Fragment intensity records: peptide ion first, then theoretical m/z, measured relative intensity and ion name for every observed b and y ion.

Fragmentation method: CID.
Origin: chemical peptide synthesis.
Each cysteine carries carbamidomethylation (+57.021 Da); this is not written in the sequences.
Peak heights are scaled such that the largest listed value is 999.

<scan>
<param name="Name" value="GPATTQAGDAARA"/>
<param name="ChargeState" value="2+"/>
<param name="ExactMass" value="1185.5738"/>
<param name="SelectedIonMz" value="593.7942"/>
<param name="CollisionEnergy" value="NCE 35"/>
<masses>226.119 317.193 327.166 380.191 388.230 428.214 430.715 481.239 503.257 516.757 549.270 556.273 560.279 565.283 627.310 631.316 684.331 759.374 799.358 860.422 870.395 961.470 1032.507</masses>
<heights>100 150 170 40 899 110 20 90 280 40 829 220 939 100 190 999 40 719 470 809 70 450 140</heights>
<label>"b3" "y3" "b4" "y8^2" "y4" "b5" "y9^2" "y10^2" "y5" "y11^2" "b12^2" "b6" "y6" "y12^2" "b7" "y7" "b8" "y8" "b9" "y9" "b10" "y10" "y11"</label>
</scan>

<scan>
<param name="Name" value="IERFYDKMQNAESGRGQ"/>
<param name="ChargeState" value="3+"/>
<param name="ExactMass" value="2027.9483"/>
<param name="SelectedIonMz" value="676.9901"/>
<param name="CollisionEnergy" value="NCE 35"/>
<masses>209.114 243.134 317.151 352.670 355.187 360.199 399.235 409.691 412.701 417.220 473.720 476.748 504.252 539.241 542.268 546.303 603.288 606.298 633.295 660.802 663.319 698.838 704.332 709.367 742.333 763.359 806.875 815.868 818.375 824.394 893.918 913.436 941.947 946.434 952.489 958.439 1077.474 1083.529 1205.569 1211.588</masses>
<heights>20 40 10 10 30 20 120 20 20 170 60 50 919 110 270 60 539 430 999 60 90 110 579 190 30 130 200 130 759 619 50 50 240 240 200 40 110 90 10 20</heights>
<label>"y4^2" "b2" "y6^2" "y7^2" "b5^2" "y3" "b3" "y8^2" "b6^2" "y4" "y9^2" "b7^2" "y5" "y10^2" "b8^2" "b4" "y11^2" "b9^2" "y6" "y12^2" "b10^2" "b11^2" "y7" "b5" "y13^2" "b12^2" "b13^2" "y14^2" "y8" "b6" "y15^2" "b15^2" "b16^2" "y9" "b7" "y16^2" "y10" "b8" "y11" "b9"</label>
</scan>

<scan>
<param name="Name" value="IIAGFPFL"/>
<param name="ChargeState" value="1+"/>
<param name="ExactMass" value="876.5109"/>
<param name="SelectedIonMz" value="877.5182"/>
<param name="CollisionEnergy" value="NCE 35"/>
<masses>279.170 355.234 376.223 502.302 523.292 580.313 599.355 651.350 746.424 764.434</masses>
<heights>30 20 999 859 150 150 160 450 729 60</heights>
<label>"y2" "b4" "y3" "b5" "y4" "y5" "b6" "y6" "b7" "y7"</label>
</scan>

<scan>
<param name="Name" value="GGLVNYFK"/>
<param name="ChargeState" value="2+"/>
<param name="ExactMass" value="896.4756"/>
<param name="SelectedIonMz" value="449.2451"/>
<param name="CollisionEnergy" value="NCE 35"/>
<masses>147.113 228.134 294.181 327.203 335.682 392.224 420.734 441.246 457.245 571.287 604.309 670.356 751.377 783.440</masses>
<heights>70 440 190 290 30 509 80 270 130 999 80 899 90 60</heights>
<label>"y1" "b3" "y2" "b4" "y5^2" "y6^2" "y7^2" "b5" "y3" "y4" "b6" "y5" "b7" "y6"</label>
</scan>

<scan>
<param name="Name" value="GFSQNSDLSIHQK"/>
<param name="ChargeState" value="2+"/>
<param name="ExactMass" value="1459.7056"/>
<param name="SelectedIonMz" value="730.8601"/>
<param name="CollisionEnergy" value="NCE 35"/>
<masses>275.171 292.129 412.230 420.188 521.270 525.314 534.231 585.299 593.778 612.346 621.263 628.815 657.807 702.349 725.430 840.457 849.374 927.489 936.406 1041.532 1049.490 1169.591 1186.549 1256.623 1314.607</masses>
<heights>120 30 480 10 40 200 50 150 30 679 100 999 20 90 130 280 140 490 60 589 110 110 480 70 170</heights>
<label>"y2" "b3" "y3" "b4" "y9^2" "y4" "b5" "y10^2" "b11^2" "y5" "b6" "y11^2" "b12^2" "y12^2" "y6" "y7" "b8" "y8" "b9" "y9" "b10" "y10" "b11" "y11" "b12"</label>
</scan>

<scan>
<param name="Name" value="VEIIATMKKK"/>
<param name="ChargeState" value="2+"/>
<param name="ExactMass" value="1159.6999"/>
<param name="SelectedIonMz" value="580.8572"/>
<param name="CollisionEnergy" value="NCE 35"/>
<masses>229.118 275.208 342.202 353.718 403.303 410.260 443.757 455.286 466.802 507.804 526.324 531.323 534.343 627.371 635.391 706.428 758.412 819.512 886.507 932.596 1014.602 1061.639</masses>
<heights>639 93 373 27 80 80 40 133 826 93 80 253 133 80 440 999 67 826 40 759 386 27</heights>
<label>"b2" "y2" "b3" "y6^2" "y3" "y7^2" "b8^2" "b4" "y8^2" "b9^2" "b5" "y9^2" "y4" "b6" "y5" "y6" "b7" "y7" "b8" "y8" "b9" "y9"</label>
</scan>

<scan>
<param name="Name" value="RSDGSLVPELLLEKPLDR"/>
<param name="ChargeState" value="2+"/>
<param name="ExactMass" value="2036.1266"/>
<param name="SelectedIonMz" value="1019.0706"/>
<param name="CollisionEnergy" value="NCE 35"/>
<masses>359.167 403.230 416.189 500.283 503.221 548.840 584.322 613.361 616.305 628.378 640.864 661.888 705.385 715.373 757.420 767.964 769.433 812.426 817.959 870.504 874.501 897.504 932.015 941.020 941.469 983.588 1054.553 1096.672 1167.637 1225.715 1280.721 1322.768 1409.763 1421.836 1537.858 1634.911 1678.974 1747.995 1794.001 1863.022 1881.033</masses>
<heights>312 31 62 156 62 31 31 31 156 500 62 31 62 281 94 31 62 62 62 156 125 94 219 62 406 125 125 250 94 31 125 406 780 156 156 62 999 62 94 999 62</heights>
<label>"b3" "y3" "b4" "y4" "b5" "y9^2" "b11^2" "y10^2" "b6" "y5" "b12^2" "y11^2" "b13^2" "b7" "y6" "y13^2" "b14^2" "b8" "b15^2" "y7" "b16^2" "y16^2" "b17^2" "y17^2" "b9" "y8" "b10" "y9" "b11" "y10" "b12" "y11" "b13" "y12" "b14" "b15" "y15" "b16" "y16" "b17" "y17"</label>
</scan>

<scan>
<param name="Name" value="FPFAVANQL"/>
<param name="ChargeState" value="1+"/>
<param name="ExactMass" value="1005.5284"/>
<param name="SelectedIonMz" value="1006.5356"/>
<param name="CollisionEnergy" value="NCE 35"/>
<masses>374.203 392.197 445.241 463.234 544.309 562.302 615.346 633.340 747.382 762.414 859.467 875.441</masses>
<heights>40 30 20 90 110 360 110 430 320 160 100 999</heights>
<label>"y3" "b3" "y4" "b4" "y5" "b5" "y6" "b6" "b7" "y7" "y8" "b8"</label>
</scan>

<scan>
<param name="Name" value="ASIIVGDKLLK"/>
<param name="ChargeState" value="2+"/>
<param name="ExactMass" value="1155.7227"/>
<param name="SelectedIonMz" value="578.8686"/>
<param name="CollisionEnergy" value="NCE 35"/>
<masses>373.281 385.245 386.750 443.292 484.313 499.834 501.376 541.334 543.350 616.403 656.361 673.424 772.493 784.456 885.577 897.540 998.661 1010.624</masses>
<heights>60 230 70 300 120 400 250 10 150 80 100 999 939 30 470 110 40 190</heights>
<label>"y3" "b4" "y7^2" "y8^2" "b5" "y9^2" "y4" "b6" "y10^2" "y5" "b7" "y6" "y7" "b8" "y8" "b9" "y9" "b10"</label>
</scan>

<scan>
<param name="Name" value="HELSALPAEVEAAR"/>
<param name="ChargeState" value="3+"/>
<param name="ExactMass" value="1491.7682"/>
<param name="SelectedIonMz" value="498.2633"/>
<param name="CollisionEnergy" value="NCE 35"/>
<masses>175.119 246.156 273.156 317.193 326.177 337.677 373.196 374.703 410.222 421.722 446.236 467.225 474.743 478.264 524.277 538.262 545.304 588.798 613.841 624.317 651.346 659.836 674.347 745.384 819.436 842.437 948.479</masses>
<heights>50 50 40 90 60 30 20 140 120 999 250 60 190 80 190 130 170 70 10 110 629 70 110 70 30 130 60</heights>
<label>"y1" "y2" "y5^2" "y3" "b6^2" "y6^2" "y7^2" "b7^2" "b8^2" "y8^2" "y4" "b4" "b9^2" "y9^2" "b10^2" "b5" "y5" "b11^2" "y12^2" "b12^2" "b6" "b13^2" "y6" "y7" "b8" "y8" "b9"</label>
</scan>